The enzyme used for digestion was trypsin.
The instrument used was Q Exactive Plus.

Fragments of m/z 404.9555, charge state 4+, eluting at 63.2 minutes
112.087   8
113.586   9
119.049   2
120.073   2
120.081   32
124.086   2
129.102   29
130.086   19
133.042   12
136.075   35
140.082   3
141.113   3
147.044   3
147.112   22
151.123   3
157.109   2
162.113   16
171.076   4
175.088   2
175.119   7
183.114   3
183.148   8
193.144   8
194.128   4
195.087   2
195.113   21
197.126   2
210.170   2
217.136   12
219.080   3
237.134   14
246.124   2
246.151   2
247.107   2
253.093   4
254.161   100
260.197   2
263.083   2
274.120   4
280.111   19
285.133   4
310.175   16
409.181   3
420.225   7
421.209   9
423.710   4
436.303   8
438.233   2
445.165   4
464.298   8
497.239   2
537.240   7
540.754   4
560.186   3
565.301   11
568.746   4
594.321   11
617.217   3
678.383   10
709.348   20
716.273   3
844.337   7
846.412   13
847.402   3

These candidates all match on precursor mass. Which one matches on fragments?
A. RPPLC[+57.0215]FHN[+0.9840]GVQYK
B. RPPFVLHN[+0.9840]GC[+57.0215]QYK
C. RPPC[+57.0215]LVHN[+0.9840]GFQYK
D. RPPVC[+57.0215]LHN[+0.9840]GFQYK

Candidate A. b and y ions with a match: 11 for A, 4 for B, 5 for C and 4 for D.

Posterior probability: 99%
Marked peaks: 112.087 = imm(R-17), 120.081 = imm(F), 129.102 = y1-18, 130.086 = y1-17, 133.042 = imm(C(cam)), 136.075 = imm(Y), 147.112 = y1, 195.113 = internal PP, 237.134 = b2-17, 246.124 = internal LC[+57.0215]-28, 253.093 = internal HN[+0.9840], 254.161 = b2, 274.120 = internal LC[+57.0215], 285.133 = internal FH, 310.175 = y2, 409.181 = internal HN[+0.9840]GV, 420.225 = y3-18, 421.209 = y3-17, 423.710 = y7^2, 436.303 = a4, 438.233 = y3, 445.165 = internal C[+57.0215]FH, 464.298 = b4, 497.239 = y8^2, 540.754 = b9^2, 568.746 = y9-17^2, 594.321 = y5, 709.348 = y6, 846.412 = y7